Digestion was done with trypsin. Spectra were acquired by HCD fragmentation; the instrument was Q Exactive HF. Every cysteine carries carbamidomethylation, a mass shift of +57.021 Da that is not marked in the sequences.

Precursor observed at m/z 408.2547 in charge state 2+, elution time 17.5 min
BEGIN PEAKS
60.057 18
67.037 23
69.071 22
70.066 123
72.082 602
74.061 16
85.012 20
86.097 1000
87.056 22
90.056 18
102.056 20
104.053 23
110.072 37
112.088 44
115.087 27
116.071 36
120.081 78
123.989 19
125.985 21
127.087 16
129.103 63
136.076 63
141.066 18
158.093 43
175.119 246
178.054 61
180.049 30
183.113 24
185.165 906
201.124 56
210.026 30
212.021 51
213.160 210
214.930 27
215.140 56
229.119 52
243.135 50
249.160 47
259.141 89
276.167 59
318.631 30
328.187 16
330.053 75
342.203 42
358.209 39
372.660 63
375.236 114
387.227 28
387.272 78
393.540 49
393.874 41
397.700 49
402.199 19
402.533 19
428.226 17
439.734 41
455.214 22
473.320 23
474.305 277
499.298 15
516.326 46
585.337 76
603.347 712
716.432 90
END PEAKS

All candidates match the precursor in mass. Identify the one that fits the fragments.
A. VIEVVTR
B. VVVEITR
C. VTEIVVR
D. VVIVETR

Choose A, VIEVVTR. For the b and y ions, the match counts are 8 for A, 3 for B, 3 for C and 3 for D.

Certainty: 99%
Assignments: 86.10 -> imm(L/I), 185.17 -> a2, 603.35 -> y5, 72.08 -> imm(V), 474.31 -> y4, 175.12 -> y1, 213.16 -> b2, 375.24 -> y3, 716.43 -> y6, 259.14 -> y2-NH3, 585.34 -> y5-H2O, 276.17 -> y2, 201.12 -> internal VT, 215.14 -> internal IE-CO, 229.12 -> internal EV, 243.14 -> internal IE, 112.09 -> imm(R-NH3), 158.09 -> y1-NH3, 342.20 -> b3, 358.21 -> y3-NH3, 183.11 -> internal VT-H2O, 102.06 -> imm(E), 328.19 -> internal EVV, 74.06 -> imm(T)